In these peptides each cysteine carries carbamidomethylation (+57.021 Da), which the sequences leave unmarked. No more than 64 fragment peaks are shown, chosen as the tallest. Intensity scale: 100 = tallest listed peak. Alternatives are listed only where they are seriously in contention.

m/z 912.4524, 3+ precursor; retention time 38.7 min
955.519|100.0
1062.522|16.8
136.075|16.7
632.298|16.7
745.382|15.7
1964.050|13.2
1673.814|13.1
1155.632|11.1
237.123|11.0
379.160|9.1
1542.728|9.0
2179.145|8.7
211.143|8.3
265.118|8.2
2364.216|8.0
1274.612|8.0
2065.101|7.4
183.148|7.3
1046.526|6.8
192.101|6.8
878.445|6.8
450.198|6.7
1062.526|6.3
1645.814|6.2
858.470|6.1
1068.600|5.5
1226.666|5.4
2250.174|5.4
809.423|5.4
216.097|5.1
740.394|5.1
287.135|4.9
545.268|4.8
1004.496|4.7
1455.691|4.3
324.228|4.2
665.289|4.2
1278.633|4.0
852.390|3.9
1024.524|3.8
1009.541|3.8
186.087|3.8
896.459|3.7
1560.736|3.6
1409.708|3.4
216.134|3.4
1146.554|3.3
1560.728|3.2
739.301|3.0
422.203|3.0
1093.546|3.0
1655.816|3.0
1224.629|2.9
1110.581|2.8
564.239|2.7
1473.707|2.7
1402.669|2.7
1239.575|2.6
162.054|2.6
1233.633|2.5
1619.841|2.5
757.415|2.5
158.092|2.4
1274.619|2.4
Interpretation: unassigned
Observed mass: 2734.335 Da

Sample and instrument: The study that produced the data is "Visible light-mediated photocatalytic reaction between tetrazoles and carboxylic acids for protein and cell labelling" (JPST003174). The peptides result from digestion with trypsin. Fragmentation type: HCD.